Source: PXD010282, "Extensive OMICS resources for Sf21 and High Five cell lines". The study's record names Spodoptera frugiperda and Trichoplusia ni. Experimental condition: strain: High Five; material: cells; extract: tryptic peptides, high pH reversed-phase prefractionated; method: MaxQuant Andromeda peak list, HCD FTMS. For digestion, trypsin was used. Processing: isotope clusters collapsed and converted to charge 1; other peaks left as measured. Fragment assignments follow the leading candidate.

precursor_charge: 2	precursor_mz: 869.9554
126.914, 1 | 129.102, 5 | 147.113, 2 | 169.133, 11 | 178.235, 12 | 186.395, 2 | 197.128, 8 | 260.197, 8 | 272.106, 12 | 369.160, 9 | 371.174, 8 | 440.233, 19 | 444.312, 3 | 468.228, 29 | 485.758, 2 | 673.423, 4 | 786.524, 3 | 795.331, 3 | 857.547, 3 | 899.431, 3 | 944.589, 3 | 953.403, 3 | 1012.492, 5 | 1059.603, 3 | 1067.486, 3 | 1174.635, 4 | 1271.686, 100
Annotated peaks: 147.11 -> y(1); 260.20 -> y(2); 444.31 -> y(4); 673.42 -> y(6); 857.55 -> y(8); 944.59 -> y(9); 1059.60 -> y(10); 1174.64 -> y(11); 1271.69 -> y(12); 272.11 -> b(2); 369.16 -> b(3); 468.23 -> b(4); 795.33 -> b(7); 953.40 -> b(9); 129.10 -> y(1)-H2O; 440.23 -> a(4); 169.13 -> PV-CO internal; 197.13 -> PV internal
Candidates: {"C(pyrocam)KPVPDDSALTQALLK": "leaning"}